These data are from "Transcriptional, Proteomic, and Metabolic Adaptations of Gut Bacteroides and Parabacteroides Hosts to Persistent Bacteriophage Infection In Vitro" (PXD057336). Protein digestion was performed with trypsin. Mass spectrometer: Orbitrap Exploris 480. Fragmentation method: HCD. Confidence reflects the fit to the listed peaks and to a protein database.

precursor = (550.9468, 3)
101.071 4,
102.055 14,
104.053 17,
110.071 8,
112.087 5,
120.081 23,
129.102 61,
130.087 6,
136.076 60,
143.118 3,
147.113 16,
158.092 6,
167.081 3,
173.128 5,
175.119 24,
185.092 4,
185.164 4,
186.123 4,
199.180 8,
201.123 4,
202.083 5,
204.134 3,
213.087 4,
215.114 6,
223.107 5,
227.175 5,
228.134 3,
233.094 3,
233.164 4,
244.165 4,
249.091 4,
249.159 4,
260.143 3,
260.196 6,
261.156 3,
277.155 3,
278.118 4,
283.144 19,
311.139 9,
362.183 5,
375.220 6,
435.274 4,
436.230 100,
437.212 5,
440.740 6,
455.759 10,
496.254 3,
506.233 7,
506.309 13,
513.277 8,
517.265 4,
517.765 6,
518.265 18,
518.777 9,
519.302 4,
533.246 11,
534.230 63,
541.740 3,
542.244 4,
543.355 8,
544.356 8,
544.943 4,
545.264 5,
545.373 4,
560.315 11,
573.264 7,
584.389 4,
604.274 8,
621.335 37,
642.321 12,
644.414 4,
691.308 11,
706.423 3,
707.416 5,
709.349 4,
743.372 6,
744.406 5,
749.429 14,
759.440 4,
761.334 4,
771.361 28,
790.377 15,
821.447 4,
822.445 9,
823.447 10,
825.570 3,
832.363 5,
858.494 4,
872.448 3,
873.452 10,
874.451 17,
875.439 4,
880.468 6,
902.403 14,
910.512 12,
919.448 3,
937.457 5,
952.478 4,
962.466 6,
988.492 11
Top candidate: RINEEEMKDAFLR (0.99)
Mods: none
Elemental formula: C70H115N21O23S
Cleavages seen: 8 of 12
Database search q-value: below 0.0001
Precursor neutral mass: 1649.819 Da
Residues the ladder does not order: R1-E4, F11-L12
Assignments: 621.335 -> y5 | 771.361 -> b6 | 175.119 -> y1 | 120.081 -> imm F | 104.053 -> imm M | 902.403 -> b7 | 749.429 -> y6 | 102.055 -> imm E | 506.309 -> y4 | 642.321 -> b5 | 513.277 -> b4 | 573.264 -> b9(2+) | 440.740 -> y7(2+) | 375.220 -> y6(2+) | 158.092 -> y1-NH3 | 743.372 -> a6 | 880.468 -> y7 | 545.264 -> prec-NH3(3+) | 112.087 -> imm R-NH3 | 544.943 -> prec-H2O(3+) | 435.274 -> y3 | 496.254 -> b4-NH3